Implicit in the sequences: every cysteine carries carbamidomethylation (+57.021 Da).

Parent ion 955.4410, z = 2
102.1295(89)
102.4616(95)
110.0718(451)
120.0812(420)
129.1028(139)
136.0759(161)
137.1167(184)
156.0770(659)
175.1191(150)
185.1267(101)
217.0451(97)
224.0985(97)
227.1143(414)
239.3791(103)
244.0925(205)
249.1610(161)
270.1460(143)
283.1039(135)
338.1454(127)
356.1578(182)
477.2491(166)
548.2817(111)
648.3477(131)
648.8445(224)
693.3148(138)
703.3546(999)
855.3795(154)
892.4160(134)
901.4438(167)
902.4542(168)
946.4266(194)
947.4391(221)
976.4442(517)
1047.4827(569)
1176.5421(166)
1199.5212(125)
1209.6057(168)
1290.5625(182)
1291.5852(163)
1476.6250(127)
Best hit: ISSFGQNEAGSEPHIEAH (99%)
Mods: none
Calculated monoisotopic mass: 1908.8602 Da
Matched intensity: 63%
Bonds covered: 9 of 17
Protein's organism: Homo sapiens
Measured neutral mass: 1908.867 Da
Labelled peaks:
102.1295(89) n/a
102.4616(95) n/a
110.0718(451) immonium H
120.0812(420) immonium F
129.1028(139) n/a
136.0759(161) n/a
137.1167(184) n/a
156.0770(659) y1+
175.1191(150) n/a
185.1267(101) n/a
217.0451(97) n/a
224.0985(97) n/a
227.1143(414) y2+
239.3791(103) n/a
244.0925(205) int. NE
249.1610(161) n/a
270.1460(143) b3-H2O+
283.1039(135) n/a
338.1454(127) y3-H2O+
356.1578(182) y3+
477.2491(166) int. EPHI
548.2817(111) int. PHIEA
648.3477(131) n/a
648.8445(224) n/a
693.3148(138) n/a
703.3546(999) y6+
855.3795(154) y16++
892.4160(134) n/a
901.4438(167) n/a
902.4542(168) n/a
946.4266(194) prec-H2O++
947.4391(221) n/a
976.4442(517) y9+
1047.4827(569) y10+
1176.5421(166) y11+
1199.5212(125) n/a
1209.6057(168) n/a
1290.5625(182) y12+
1291.5852(163) n/a
1476.6250(127) n/a

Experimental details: This one is from Homo sapiens. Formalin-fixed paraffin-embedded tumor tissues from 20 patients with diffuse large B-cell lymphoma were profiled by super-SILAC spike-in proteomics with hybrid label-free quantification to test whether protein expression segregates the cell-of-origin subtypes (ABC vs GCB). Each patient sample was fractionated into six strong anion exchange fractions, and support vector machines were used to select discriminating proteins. Sample conditions: material: formalin-fixed paraffin-embedded tumor tissue; clinical group: diffuse large B-cell lymphoma; mixed: patient tumor and super-SILAC cell line standard; extract: tryptic peptides, strong anion exchange fractionation. Fragmented by HCD.